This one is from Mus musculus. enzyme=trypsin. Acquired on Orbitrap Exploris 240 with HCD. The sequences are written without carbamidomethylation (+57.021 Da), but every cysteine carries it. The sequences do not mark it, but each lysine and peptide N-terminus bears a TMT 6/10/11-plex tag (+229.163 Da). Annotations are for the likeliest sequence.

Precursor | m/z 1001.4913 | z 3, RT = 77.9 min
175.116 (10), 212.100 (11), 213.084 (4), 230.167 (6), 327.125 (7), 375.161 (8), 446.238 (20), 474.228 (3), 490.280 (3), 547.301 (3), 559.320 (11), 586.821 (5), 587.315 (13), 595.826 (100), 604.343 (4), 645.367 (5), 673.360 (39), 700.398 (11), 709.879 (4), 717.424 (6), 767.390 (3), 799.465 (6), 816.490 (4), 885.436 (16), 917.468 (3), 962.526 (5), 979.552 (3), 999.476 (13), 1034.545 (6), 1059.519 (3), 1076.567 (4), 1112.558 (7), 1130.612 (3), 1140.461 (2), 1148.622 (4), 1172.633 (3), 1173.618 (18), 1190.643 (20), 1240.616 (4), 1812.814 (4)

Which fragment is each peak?
* 595.826 = y10++
* 673.360 = b4
* 446.238 = b2
* 1190.643 = y10
* 1173.618 = y10-NH3
* 885.436 = b6
* 999.476 = b7
* 587.315 = y5-NH3
* 212.100 = int(NP)
* 700.398 = y6-NH3
* 559.320 = b3
* 175.116 = y1
* 375.161 = int(PNY)
* 327.125 = int(NPD)
* 1112.558 = b8
* 799.465 = y7-NH3
* 230.167 = cleaved tag
* 717.424 = y6
* 645.367 = a4
* 962.526 = y8-NH3
* 586.821 = y10-H2O++
* 1076.567 = y9-NH3
* 213.084 = int(PD)
* 1240.616 = b9
* 816.490 = y7
* 604.343 = y5
* 709.879 = y12++
* 1812.814 = b15
* 547.301 = y9++
* 979.552 = y8
* 767.390 = y13++
* 474.228 = int(PNYV)
* 1059.519 = y19++
* 490.280 = y8++
* 1172.633 = y10-H2O

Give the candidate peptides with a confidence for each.
1. TDLNPDNLQGGDDLDPNYVLSSRVR	very high, 99%

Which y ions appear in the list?
y1, y5, y6, y7, y8, y9, y10, y12, y13 and y19.

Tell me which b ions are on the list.
b2, b3, b4, b6, b7, b8, b9 and b15.

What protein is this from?
Creatine kinase B-type (Ckb, Q04447), residues 108 to 132.